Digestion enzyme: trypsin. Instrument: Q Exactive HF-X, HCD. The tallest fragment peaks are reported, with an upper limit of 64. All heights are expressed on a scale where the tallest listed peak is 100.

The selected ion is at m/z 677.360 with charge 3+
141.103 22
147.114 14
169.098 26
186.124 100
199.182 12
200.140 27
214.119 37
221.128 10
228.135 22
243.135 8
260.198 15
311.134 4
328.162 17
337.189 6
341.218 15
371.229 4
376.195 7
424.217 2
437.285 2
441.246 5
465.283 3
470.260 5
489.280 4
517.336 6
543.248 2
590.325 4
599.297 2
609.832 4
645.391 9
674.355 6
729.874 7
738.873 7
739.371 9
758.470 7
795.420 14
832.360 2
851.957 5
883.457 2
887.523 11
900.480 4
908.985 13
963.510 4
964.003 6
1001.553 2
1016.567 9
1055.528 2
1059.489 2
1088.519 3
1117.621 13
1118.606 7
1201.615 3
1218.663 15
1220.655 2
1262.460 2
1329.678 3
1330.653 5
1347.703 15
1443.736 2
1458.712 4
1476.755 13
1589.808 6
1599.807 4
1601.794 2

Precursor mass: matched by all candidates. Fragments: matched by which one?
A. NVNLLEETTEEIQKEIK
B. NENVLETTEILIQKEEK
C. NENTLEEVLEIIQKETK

Option A. Matched b and y ions per candidate: 20 for A, 2 for B and 1 for C.

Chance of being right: 0.99
Fragment annotation: {"147.11": "y1", "186.12": "a2", "200.14": "NL-CO internal", "214.12": "b2", "228.14": "NL internal", "243.14": "LE internal", "260.20": "y2", "311.13": "b3-NH3", "328.16": "b3", "341.22": "NLL internal", "371.23": "y3-H2O", "424.22": "b4-NH3", "441.25": "b4", "470.26": "NLLE internal", "517.34": "y4", "609.83": "y10²⁺", "645.39": "y5", "674.36": "y11²⁺", "729.87": "y12-H2O²⁺", "738.87": "y12²⁺", "739.37": "y12²⁺ iso1", "758.47": "y6", "795.42": "y13²⁺", "851.96": "y14²⁺", "887.52": "y7", "900.48": "y15-NH3²⁺", "908.99": "y15²⁺", "1016.57": "y8", "1117.62": "y9", "1218.66": "y10", "1329.68": "y11-H2O", "1347.70": "y11", "1476.76": "y12"}